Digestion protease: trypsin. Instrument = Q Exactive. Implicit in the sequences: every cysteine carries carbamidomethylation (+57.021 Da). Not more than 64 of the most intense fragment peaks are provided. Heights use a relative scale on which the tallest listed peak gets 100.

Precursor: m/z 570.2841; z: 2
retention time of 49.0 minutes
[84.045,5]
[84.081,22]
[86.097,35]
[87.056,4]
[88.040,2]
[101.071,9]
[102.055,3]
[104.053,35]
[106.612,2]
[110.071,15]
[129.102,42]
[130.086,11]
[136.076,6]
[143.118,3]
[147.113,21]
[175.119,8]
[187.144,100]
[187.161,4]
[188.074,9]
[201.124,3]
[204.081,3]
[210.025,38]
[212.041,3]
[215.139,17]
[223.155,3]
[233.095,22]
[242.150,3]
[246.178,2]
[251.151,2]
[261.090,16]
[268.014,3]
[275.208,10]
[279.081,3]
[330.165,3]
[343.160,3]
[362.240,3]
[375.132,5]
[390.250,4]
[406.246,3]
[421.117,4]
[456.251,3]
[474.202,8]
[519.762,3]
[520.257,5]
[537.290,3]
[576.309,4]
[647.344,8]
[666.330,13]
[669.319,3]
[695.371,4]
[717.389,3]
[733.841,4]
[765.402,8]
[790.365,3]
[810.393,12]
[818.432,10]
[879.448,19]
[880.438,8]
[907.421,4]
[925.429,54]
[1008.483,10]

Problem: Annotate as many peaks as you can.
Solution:
187.144  a2
925.429  y8
129.102  y1-H2O
86.097  Imm-L/I
84.081  Imm-K-NH3
147.113  y1
215.139  b2
810.393  y7
130.086  y1-NH3
275.208  y2
695.371  y6
907.421  y8-H2O
362.240  y3
330.165  b3
519.762  y9++
88.040  Imm-D

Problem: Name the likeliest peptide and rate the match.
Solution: TLN[+0.9840]DFDASKK (firm)

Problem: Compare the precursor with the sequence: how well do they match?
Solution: Referenced to the computed m/z of 570.2826, the error is +2.7 ppm.